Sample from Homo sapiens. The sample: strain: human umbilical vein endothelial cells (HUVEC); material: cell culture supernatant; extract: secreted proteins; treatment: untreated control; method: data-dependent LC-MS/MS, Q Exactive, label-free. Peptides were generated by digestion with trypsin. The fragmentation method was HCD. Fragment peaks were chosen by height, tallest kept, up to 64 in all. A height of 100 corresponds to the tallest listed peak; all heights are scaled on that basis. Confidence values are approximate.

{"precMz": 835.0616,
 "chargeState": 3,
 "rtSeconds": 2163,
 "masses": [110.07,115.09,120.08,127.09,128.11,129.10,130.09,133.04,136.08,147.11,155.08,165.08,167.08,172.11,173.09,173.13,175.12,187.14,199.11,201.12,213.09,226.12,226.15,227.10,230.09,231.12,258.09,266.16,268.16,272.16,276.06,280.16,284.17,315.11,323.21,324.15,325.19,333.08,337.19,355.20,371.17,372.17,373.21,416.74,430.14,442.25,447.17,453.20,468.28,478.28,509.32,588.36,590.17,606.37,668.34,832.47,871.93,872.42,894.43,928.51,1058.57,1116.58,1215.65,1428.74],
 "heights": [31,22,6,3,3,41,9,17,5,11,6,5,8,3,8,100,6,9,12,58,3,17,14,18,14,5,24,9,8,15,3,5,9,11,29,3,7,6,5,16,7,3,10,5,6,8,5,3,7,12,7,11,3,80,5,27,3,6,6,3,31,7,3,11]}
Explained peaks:
y1 +K 147.11
y2 +H 284.17
y4 +PK 509.32
y5 +P 606.37
y7 +PE 832.47
y7²⁺ 416.74
y9 +PE 1058.57
y12 +PC(+57.02)L 1428.74
y15²⁺ +GPC(+57.02) 871.93
b2 +SL 201.12
b3 +A 272.16
b4 +T 373.21
y1-H2O 129.10
y1-NH3 130.09
y2-H2O 266.16
b4-H2O 355.20
b5-H2O 468.28
a2 173.13
int(GP-CO) 127.09
int(GP) 155.08
int(AT) 173.09
int(PE-CO) 199.11
int(PK) 226.15
int(PE) 227.10
int(PC(+57.02)-CO) 230.09
int(PC(+57.02)) 258.09
int(C(+57.02)D) 276.06
int(GPC(+57.02)) 315.11
int(PPK) 323.21
int(PEP) 324.15
int(C(+57.02)DG) 333.08
int(PC(+57.02)L) 371.17
int(C(+57.02)DGP) 430.14
int(PEPE) 453.20
immonium H 110.07
immonium C(cam) 133.04
Sequences that fit:
1. SLATLC(+57.02)DGPC(+57.02)PC(+57.02)LPEPEPPKHK: 99%
Molecular formula: C107H171N29O34S3
Calculated monoisotopic mass: 2502.1705 Da
Precursor mass error: -3.0 ppm
Bonds covered: 11 of 21
Observed mass: 2502.163 Da
Residues the ladder does not order: S1-L2, L5-D7, G8-C10, P11-L13, P14-E15, P16-E17, P19-K20